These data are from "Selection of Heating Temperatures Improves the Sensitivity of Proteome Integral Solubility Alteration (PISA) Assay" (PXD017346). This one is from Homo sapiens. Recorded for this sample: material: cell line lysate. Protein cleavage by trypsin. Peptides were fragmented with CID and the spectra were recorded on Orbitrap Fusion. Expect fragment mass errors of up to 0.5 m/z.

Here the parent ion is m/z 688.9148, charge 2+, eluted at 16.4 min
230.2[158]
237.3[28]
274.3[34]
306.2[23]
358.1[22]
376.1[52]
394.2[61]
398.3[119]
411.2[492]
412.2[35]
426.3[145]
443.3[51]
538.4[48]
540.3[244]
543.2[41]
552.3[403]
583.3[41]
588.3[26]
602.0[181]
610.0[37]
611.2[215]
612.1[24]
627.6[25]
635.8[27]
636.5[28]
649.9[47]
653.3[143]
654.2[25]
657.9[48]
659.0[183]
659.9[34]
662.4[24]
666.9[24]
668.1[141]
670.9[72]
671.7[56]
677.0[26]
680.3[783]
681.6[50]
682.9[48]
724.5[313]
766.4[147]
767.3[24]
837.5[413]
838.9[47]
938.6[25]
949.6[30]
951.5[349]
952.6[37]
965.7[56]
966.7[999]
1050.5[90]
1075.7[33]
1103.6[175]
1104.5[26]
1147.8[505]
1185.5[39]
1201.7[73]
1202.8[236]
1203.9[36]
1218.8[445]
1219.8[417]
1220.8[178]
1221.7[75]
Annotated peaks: 274.3 -> y(2), 394.2 -> y(3)-NH3, 398.3 -> a(2), 411.2 -> y(3), 412.2 -> y(3) iso1, 426.3 -> b(2), 540.3 -> y(4) or b(3), 552.3 -> b(8)²⁺, 583.3 -> a(4), 602.0 -> b(9)²⁺, 611.2 -> b(4), 612.1 -> b(4) iso1, 653.3 -> y(5), 654.2 -> y(5) iso1, 680.3 -> precursor-H2O²⁺, 724.5 -> b(5), 766.4 -> y(6), 767.3 -> y(6) iso1, 837.5 -> y(7), 938.6 -> a(7), 949.6 -> b(7)-NH3, 951.5 -> y(8), 952.6 -> y(8) iso1, 966.7 -> b(7), 1050.5 -> y(9), 1075.7 -> a(8), 1103.6 -> b(8), 1104.5 -> b(8) iso1, 1202.8 -> b(9), 1203.9 -> b(9) iso1
Assignment: (tmt)-PVNAIIEHVR [near certain, 99%]
Mass error: +0.9 ppm
Share of listed intensity explained: 65%
Protein match: Staphylococcal nuclease domain-containing protein 1 (SND1, Q7KZF4)
Neutral mass: 1375.815 Da
Stretches of unproven order: I6-E7